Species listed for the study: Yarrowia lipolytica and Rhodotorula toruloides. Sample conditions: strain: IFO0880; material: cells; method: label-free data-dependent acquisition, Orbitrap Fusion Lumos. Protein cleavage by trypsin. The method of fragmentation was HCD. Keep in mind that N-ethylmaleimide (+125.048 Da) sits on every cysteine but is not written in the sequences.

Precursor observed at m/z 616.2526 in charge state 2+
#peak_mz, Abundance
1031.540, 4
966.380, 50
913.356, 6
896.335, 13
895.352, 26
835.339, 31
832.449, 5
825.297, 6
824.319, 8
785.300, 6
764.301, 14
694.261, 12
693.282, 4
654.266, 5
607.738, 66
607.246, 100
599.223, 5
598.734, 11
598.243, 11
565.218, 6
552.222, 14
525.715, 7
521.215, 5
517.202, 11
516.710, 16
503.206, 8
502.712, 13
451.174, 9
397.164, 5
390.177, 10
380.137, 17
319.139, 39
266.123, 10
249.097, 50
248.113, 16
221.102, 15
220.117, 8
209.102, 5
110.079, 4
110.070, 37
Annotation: imm(H) (110.070); AH internal (209.102); b2-H2O (248.113); b2-NH3 (249.097); b2 (266.123); y2 (319.139); b3-NH3 (380.137); y3 (390.177); b3 (397.164); b4-NH3 (451.174); y4-H2O (503.206); b9-H2O(2+) (516.710); b9-NH3(2+) (517.202); y4 (521.215); b9(2+) (525.715); y9(2+) (552.222); b5-NH3 (565.218); parent-H2O(2+) (607.246); parent-NH3(2+) (607.738); b6-H2O (693.282); b6-NH3 (694.261); y6 (764.301); b7-H2O (824.319); b7-NH3 (825.297); y7 (835.339); b8-H2O (895.352); b8-NH3 (896.335); b8 (913.356); y8 (966.380)
Assignment: QHMANEMAHY
Confidence: high
Mods: none
Chemical formula: C51H74N16O16S2
Calculated monoisotopic mass: 1230.4910 Da
Precursor mass error: -0.3 ppm
Backbone bonds with an ion: 8 of 9
Peptide ends: one end was not made by the enzyme